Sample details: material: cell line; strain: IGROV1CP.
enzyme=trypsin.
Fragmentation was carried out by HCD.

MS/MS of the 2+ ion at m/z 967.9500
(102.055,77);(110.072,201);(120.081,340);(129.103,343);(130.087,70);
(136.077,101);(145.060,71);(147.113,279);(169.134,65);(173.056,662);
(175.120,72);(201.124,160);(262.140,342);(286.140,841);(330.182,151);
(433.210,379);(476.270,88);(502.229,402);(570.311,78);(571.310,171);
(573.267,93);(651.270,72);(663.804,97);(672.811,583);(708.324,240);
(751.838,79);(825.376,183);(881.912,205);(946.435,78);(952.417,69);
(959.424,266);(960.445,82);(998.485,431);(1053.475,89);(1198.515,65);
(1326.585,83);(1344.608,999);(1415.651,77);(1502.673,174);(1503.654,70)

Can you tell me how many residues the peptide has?
Number of residues: 17.

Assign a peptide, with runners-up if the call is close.
[Carbamyl]-ELFSAPGHTEESMTIDK (99%)

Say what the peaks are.
102.055 = imm. E; 110.072 = imm. H; 120.081 = imm. F; 129.103 = y1-H2O; 130.087 = y1-NH3; 145.060 = a1; 147.113 = y1; 173.056 = b1; 262.140 = y2; 286.140 = b2; 433.210 = b3; 476.270 = y4; 502.229 = b4-H2O; 573.267 = b5-H2O; 651.270 = internal PGHTEE; 663.804 = y12-H2O++; 672.811 = y12++; 708.324 = y13++; 751.838 = y14++; 825.376 = y15++; 881.912 = y16++; 952.417 = y8; 959.424 = p-NH3++; 1053.475 = y9; 1326.585 = y12-H2O; 1344.608 = y12; 1415.651 = y13; 1502.673 = y14

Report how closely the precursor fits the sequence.
Using the theoretical m/z of 967.9437, one obtains an error of +6.6 ppm.

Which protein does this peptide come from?
Proliferation marker protein Ki-67 (MKI67, P46013), residues 2564 to 2580.